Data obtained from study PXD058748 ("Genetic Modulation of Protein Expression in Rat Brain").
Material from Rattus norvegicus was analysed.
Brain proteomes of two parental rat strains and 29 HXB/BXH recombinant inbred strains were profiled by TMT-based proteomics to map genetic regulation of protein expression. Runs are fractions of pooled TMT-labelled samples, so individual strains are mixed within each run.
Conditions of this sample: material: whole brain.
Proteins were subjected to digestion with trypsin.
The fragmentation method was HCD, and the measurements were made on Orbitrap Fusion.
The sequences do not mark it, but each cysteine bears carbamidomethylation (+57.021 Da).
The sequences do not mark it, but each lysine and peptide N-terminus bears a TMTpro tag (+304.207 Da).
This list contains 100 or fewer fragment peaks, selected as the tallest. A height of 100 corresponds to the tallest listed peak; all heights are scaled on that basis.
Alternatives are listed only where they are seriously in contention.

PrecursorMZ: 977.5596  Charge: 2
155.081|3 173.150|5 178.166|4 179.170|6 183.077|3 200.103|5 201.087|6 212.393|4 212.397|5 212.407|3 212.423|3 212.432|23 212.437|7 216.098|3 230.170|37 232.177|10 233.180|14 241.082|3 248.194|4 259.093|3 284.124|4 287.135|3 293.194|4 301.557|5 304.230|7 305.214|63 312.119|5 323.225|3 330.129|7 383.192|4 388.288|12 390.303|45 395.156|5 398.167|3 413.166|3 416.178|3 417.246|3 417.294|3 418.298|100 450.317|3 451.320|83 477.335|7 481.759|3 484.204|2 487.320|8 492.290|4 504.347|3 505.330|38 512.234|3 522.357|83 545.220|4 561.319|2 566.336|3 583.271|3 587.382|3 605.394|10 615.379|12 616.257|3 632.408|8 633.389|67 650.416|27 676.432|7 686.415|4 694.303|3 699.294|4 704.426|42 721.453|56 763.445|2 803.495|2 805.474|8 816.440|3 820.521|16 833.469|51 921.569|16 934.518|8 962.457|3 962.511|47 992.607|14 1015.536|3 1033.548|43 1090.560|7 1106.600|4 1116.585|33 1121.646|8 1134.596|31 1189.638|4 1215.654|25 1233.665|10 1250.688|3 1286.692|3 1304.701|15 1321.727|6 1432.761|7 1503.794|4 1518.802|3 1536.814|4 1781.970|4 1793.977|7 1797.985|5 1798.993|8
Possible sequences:
* LSQAEEATVAQAK - confident
Modified residues: only the fixed ones | Elemental formula: C72[13C]14H146N18[15N]4O28 | Monoisotopic mass: 1953.1028 Da | Intensity explained: 80% | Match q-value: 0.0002 | Protein: A-kinase anchor protein 5 (Akap5, P24587) | Location: 350-362 | Taxon: Rattus norvegicus | Measured neutral mass: 1953.105 Da | Stretches of unproven order: none
Peak labels:
418.298,b(1)
451.320,y(1)
522.357,y(2)
633.389,b(3)
305.214,intact tag
721.453,y(4)
833.469,b(5)
962.511,b(6)
390.303,a(1)
1033.548,b(7)
704.426,b(4)
505.330,b(2)
1116.585,b(8)-H2O
1134.596,b(8)
650.416,y(3)
1215.654,b(9)-H2O
820.521,y(5)
921.569,y(6)
1304.701,b(10)
992.607,y(7)
615.379,b(3)-H2O
605.394,a(3)
1233.665,b(9)
487.320,b(2)-H2O
805.474,a(5)
934.518,a(6)
632.408,y(3)-H2O
1121.646,y(8)
477.335,a(2)
330.129,int. AEE
676.432,a(4)
1432.761,b(11)
1321.727,y(10)
201.087,int. AE
312.119,int. AEE-H2O
200.103,int. QA
1536.814,y(12)
686.415,b(4)-H2O
1106.600,a(8)
1503.794,b(12)
259.093,int. EE
287.135,int. SQA
504.347,y(2)-H2O
183.077,int. AE-H2O
1518.802,y(12)-H2O
216.098,int. SQ
1250.688,y(9)
816.440,b(5)-NH3
1015.536,b(7)-H2O
241.082,int. EE-H2O
416.178,int. SQAE
1286.692,b(10)-H2O
803.495,y(5)-NH3